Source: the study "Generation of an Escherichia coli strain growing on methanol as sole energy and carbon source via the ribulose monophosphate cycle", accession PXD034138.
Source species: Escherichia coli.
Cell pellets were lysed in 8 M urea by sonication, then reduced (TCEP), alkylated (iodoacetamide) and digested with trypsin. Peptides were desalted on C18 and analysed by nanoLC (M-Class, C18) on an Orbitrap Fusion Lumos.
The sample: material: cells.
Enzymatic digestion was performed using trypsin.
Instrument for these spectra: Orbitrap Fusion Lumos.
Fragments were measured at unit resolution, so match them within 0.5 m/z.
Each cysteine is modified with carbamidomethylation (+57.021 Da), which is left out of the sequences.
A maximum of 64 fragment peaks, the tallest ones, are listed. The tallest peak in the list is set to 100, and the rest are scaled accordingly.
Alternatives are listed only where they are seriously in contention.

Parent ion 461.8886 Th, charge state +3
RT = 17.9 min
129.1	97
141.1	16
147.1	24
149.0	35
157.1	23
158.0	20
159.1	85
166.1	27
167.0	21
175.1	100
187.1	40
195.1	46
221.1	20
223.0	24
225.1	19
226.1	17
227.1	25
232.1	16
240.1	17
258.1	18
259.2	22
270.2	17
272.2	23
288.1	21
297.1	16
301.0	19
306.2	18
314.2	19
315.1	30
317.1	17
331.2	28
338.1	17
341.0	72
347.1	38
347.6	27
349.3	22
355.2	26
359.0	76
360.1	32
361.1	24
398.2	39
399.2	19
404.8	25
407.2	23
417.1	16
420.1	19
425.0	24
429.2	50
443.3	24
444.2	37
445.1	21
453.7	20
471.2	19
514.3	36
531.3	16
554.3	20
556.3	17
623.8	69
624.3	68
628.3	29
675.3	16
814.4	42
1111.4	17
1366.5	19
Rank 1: HGETQWNAERR (99%)
Calculated mass: 1382.6440 Da; Share of listed intensity explained: 28%; Bonds covered: 6 of 10; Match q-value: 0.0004; Protein: Probable phosphoglycerate mutase GpmB (gpmB, P0A7A3); Location: 9-19; Precursor neutral mass: 1382.644 Da
Fragment matches:
  175.1 y1
  331.2 y2
  166.1 y2²⁺
  531.3 y4
  623.8 y10²⁺
  195.1 b2
  425.0 b4
  157.1 y1-H2O
  443.3 y3-NH3
  628.3 y5-NH3
  306.2 b3-H2O
  453.7 b8-H2O²⁺
  314.2 y2-NH3 or y5-H2O²⁺
  407.2 b4-H2O or y6-H2O²⁺
  159.1 imm(W)